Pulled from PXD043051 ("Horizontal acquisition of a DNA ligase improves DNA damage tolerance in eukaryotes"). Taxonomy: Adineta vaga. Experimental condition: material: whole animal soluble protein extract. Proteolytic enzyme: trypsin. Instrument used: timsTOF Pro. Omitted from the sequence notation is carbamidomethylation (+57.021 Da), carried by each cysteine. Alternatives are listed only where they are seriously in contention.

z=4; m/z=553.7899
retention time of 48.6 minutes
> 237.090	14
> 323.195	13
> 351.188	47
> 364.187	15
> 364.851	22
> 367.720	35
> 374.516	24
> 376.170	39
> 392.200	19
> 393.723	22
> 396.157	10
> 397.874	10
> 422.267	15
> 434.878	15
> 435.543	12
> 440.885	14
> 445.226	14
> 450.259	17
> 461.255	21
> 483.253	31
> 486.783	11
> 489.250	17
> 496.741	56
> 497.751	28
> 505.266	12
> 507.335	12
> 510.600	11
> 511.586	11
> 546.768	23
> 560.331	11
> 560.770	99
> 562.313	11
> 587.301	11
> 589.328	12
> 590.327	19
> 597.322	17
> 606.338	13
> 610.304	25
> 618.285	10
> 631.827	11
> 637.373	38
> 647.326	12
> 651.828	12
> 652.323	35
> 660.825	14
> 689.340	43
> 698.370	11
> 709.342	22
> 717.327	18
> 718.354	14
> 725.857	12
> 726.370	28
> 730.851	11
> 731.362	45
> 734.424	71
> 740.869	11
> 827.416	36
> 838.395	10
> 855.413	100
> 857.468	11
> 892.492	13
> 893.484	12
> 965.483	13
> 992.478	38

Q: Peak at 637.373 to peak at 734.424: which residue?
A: The gap equals 97.051 and corresponds to proline (P), which has a residue mass of 97.053.

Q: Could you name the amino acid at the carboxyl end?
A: Lysine (K)

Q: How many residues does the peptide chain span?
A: Residue count: 19.

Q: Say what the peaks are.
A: 637.37 [y_5]; 734.42 [y_6 +P]; 367.72 [y_6(2+)]; 892.49 [y_8 +GT]; 351.19 [b_3 +RGH]; 450.26 [b_4 +V]; 597.32 [b_5 +F]; 726.37 [b_6 +E]; 855.41 [b_7 +E]; 992.48 [b_8 +H]; 496.74 [b_8(2+)]; 560.77 [b_9(2+) +Q]; 610.30 [b_10(2+) +V]; 660.83 [b_11(2+) +T]; 440.89 [b_11(3+)]; 689.34 [b_12(2+) +G]; 709.34 [b_6-NH3]; 838.40 [b_7-NH3]; 651.83 [b_11-H2O(2+)]; 652.32 [b_11-NH3(2+)]; 730.85 [b_13-H2O(2+)]; 731.36 [b_13-NH3(2+)]; 323.20 [a_3]; 827.42 [a_7]; 376.17 [int. PMF]; 392.20 [int. MFI]

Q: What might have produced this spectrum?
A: RGHVFEEHQVTGTPMFIVK
Confidence in the match: 99%

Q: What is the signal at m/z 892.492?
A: That's y_8 at m/z 892.492, in other words the last 8 residues (GTPMFIVK), charge 1+.